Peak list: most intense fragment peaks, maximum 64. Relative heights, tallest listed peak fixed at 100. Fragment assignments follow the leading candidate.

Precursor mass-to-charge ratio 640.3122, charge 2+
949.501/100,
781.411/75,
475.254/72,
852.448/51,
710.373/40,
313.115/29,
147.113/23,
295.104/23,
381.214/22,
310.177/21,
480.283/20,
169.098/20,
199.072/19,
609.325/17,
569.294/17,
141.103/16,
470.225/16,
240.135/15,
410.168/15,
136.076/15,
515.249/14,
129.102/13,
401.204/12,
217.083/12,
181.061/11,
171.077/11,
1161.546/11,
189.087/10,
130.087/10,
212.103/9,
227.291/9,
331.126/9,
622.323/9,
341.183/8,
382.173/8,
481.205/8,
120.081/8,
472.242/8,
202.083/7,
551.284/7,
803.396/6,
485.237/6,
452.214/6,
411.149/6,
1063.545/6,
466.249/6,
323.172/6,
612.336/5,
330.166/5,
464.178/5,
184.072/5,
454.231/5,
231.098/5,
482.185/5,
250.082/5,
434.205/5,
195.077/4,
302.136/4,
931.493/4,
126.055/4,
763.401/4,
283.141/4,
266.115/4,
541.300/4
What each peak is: y1 = 147.113; y2 = 310.177; y3 = 381.214; y4 = 480.283; y5 = 609.325; y6 = 710.373; y7 = 781.411; y8 = 852.448; y9 = 949.501; y9++ = 475.254; y10 = 1063.545; b2 = 217.083; b3 = 331.126; y1-H2O = 129.102; y1-NH3 = 130.087; y7-H2O = 763.401; y9-H2O = 931.493; y9-H2O++ = 466.249; b2-H2O = 199.072; b3-H2O = 313.115; b4-H2O = 410.168; b4-NH3 = 411.149; b5-H2O = 481.205; b5-NH3 = 482.185; a2 = 189.087; internal PA-CO = 141.103; internal PA = 169.098; internal SN-H2O = 184.072; internal SN = 202.083; internal NP = 212.103; internal TE = 231.098; internal PAA = 240.135; internal NPA = 283.141; internal ATE = 302.136; internal TEV = 330.166; internal PAAT = 341.183; internal ATEV = 401.204; internal PAATE = 470.225; internal PAATEV = 569.294; immonium Y = 136.076
ID: ESNPAATEVAYK (confidence 0.99)
Modifications: none
Formula: C55H86N14O21
Mass error: +0.5 ppm
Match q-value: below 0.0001
Observed mass: 1278.610 Da
Termini: one end was not made by the enzyme
Order taken from the database: E1-S2

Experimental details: Derived from Arabidopsis thaliana. The study tests whether the nine ATG8 isoforms of Arabidopsis thaliana have specialised functions, using a nonuple atg8 mutant complemented with single isoforms. Proximity labelling proteomics (TurboID fused to ATG8A or ATG8H, with TurboID alone as control) in seedlings under nitrogen starvation or control medium identifies isoform-specific interactors. Experimental condition: strain: Col-0; material: seedlings, 7-day-old; extract: streptavidin pull-down of biotinylated proteins, on-bead trypsin digest. The protein sample was treated with trypsin for digestion. Fragmentation was carried out by HCD, with Orbitrap Exploris 480 as the instrument.